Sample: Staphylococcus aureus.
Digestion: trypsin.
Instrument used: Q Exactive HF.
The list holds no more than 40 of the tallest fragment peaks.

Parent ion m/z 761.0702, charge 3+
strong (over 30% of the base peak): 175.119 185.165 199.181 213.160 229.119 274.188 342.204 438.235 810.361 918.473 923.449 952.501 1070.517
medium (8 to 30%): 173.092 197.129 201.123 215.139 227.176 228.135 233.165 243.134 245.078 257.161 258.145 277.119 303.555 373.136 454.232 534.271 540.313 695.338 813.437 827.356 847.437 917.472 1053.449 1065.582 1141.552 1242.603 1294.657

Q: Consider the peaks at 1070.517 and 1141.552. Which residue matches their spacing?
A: The residue matching the gap of 71.035 is alanine (A), residue mass 71.037.

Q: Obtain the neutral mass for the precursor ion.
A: 2280.189 Da, found by subtracting 1.00728 from the m/z and multiplying the difference by 3.

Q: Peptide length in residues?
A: It has 20 residues.

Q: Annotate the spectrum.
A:
y3 +YQK 438.235
y5 +EQ 695.338
y6 +D 810.361
y7 +L 923.449
y8 +F 1070.517
y9 +A 1141.552
y10 +T 1242.603
b2 +VI 213.160
b3 +E 342.204
b8 813.437
y2-H2O 257.161
y2-NH3 258.145
a2 185.165
int DEQ 373.136

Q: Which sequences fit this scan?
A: VIEAATLDLLTAFLDEQYQK, secure, 99%

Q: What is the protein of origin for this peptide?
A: Type VII secretion system protein EssB (essB, Q99WU0), residues 188 to 207.

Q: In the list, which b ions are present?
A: b2, b3 and b8.

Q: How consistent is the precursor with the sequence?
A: Error in ppm: -0.1 (calculated m/z 761.0703).